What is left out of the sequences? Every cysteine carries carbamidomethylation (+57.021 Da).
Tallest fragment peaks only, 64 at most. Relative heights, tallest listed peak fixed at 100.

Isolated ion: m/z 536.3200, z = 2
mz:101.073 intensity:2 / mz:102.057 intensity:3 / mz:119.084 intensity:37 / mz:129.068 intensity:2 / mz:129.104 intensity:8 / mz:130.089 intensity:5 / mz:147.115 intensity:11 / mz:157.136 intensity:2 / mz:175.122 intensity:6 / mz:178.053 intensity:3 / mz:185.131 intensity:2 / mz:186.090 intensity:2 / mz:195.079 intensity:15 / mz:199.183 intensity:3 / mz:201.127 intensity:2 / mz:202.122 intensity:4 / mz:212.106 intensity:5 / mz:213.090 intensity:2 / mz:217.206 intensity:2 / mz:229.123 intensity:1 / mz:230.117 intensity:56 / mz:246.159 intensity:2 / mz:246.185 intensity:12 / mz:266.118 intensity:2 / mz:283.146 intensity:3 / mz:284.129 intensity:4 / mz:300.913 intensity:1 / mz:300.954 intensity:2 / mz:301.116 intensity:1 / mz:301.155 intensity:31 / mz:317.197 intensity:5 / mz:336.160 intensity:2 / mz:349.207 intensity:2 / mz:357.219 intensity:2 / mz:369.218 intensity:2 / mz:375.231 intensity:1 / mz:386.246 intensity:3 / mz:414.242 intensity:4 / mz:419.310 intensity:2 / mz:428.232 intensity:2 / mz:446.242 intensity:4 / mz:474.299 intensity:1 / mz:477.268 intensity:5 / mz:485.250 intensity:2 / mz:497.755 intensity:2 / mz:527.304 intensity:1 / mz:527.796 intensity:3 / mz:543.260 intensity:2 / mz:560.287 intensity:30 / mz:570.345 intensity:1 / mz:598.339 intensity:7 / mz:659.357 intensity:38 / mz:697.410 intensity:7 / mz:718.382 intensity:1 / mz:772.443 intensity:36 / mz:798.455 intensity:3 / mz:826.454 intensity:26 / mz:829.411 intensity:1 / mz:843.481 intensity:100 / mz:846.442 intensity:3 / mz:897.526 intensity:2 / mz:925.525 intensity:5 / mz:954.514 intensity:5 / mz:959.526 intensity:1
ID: RAAEGIVEVK (prob. 99%)
Calculated monoisotopic mass: 1070.6084 Da
Precursor mass error: +15.9 ppm
Matched intensity: 18%
Bond coverage: 6 of 9
Protein: Proline--tRNA ligase (proS, A0A2X0R1A9)
Position in protein: 533-542
Protein's organism: Brochothrix thermosphacta
Precursor neutral mass: 1070.625 Da
Stretches of unproven order: R1-E4
Assignments: {"imm(E)": 102.057, "y1-H2O": 129.104, "y1-NH3": 130.089, "y1": 147.115, "y2": 246.185, "b7^2": 349.207, "y3-H2O": 357.219, "y3": 375.231, "b4": 428.232, "y4": 474.299, "b5": 485.250, "a6": 570.345, "b6": 598.339, "b7": 697.410, "a8": 798.455, "b8": 826.454, "y9-H2O": 897.526, "b9": 925.525}
Looks chimeric with: TQALVNEAAR [z=2] - y1 175.122, b2 230.117, y2 246.159, b3 301.155, y3 317.197, b4 414.242, y4 446.242, y5 560.287, y6 659.357, y7 772.443, y8 843.481

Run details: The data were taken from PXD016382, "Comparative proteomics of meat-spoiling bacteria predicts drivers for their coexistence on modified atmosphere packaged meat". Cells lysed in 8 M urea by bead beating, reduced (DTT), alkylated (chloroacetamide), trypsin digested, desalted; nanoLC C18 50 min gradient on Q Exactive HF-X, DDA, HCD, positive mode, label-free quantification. Conditions of this sample: material: bacterial cells; medium: meat simulation medium; time: exponential growth phase. The proteins were cleaved with trypsin. Spectra were recorded on Q Exactive HF-X using HCD fragmentation.